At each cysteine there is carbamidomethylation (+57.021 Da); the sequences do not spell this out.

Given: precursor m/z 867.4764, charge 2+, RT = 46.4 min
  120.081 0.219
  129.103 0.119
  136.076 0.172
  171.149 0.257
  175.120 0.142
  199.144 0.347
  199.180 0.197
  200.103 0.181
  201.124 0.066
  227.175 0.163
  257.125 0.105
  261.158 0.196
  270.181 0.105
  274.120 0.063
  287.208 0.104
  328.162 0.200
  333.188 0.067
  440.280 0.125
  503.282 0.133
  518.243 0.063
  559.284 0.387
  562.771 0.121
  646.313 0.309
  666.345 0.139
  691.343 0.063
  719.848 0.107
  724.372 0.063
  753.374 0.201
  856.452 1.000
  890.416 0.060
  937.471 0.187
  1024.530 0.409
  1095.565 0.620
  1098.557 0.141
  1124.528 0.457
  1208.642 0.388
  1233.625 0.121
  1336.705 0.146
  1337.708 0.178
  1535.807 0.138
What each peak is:
- 261.16: y2+
- 503.28: y4+
- 666.35: y5+
- 753.37: y6+
- 1024.53: y9+
- 1095.57: y10+
- 1208.64: y11+
- 1336.71: y12+
- 1535.81: y14+
- 199.14: b2+
- 270.18: b3+
- 129.10: y1-H2O+
- 724.37: y13-NH3++
- 171.15: a2+
- 200.10: internal-AQ
- 201.12: internal-LS
- 257.13: internal-QQ
- 328.16: internal-AQQ
- 136.08: Imm-Y
- 1337.71: y12+ isotope
Potential peptides:
1) VVAQQLASALSYLENK, 0.99
PTMs: none; Calculated mass: 1732.9359 Da; Precursor neutral mass: 1732.938 Da; Residues the ladder does not order: S8-L10, L13-E14, N15-K16

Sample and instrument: The sample analysed here came from Homo sapiens. The sample: run type: fraction series; strain: Hep3B; material: cells; health: hepatocellular carcinoma; method: Q Exactive, data-dependent LC-MS/MS; fraction: fraction 18. Fragmentation: HCD.